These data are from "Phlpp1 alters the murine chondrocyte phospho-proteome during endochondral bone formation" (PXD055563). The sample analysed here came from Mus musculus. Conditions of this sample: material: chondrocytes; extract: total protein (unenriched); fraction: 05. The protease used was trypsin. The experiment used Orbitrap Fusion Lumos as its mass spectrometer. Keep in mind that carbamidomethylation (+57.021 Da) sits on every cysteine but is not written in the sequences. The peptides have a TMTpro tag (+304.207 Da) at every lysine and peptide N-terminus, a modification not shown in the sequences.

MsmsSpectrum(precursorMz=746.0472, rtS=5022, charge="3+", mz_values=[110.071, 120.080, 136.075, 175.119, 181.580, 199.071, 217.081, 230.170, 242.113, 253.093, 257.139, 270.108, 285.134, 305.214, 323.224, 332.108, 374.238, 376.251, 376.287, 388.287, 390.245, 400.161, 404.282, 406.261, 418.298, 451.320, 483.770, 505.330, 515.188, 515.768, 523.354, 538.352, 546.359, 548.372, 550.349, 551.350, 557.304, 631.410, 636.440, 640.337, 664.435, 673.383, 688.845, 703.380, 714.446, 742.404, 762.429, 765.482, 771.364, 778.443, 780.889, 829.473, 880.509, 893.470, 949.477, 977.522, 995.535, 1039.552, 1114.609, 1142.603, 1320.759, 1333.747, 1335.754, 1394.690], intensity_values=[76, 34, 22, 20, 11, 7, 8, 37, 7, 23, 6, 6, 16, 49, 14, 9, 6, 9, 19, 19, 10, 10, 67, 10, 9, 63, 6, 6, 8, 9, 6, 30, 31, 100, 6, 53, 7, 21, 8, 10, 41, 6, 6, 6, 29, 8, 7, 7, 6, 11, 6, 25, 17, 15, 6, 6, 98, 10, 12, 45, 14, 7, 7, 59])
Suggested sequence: VFITDDFHDM[Oxidation]M[Oxidation]PK
Match confidence: confident
Calculated mass: 2235.1201 Da | Share of listed intensity explained: 69% | Bond coverage: 12 of 12 | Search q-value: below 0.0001 | Protein match: Endoplasmin (Hsp90b1, P08113) | Organism: Mus musculus | Neutral mass: 2235.120 Da | Residues the ladder does not order: none
Marked peaks: 110.07 -> imm(H), 120.08 -> imm(F), 199.07 -> internal TD-18, 217.08 -> internal TD, 253.09 -> internal HD, 257.14 -> internal FH-28, 285.13 -> internal FH, 305.21 -> whole tag, 332.11 -> internal TDD, 376.29 -> a1, 400.16 -> internal DFH, 404.28 -> b1, 451.32 -> y1, 515.19 -> internal DDFH, 523.35 -> a2, 548.37 -> y2, 551.35 -> b2, 631.41 -> y3-64, 636.44 -> a3, 640.34 -> b8^2+, 664.44 -> b3, 688.85 -> b9-18^2+, 765.48 -> b4, 771.36 -> b10^2+, 778.44 -> y4-64, 880.51 -> b5, 893.47 -> y5-64, 977.52 -> b6-18, 995.54 -> b6, 1114.61 -> a7, 1142.60 -> b7, 1394.69 -> b9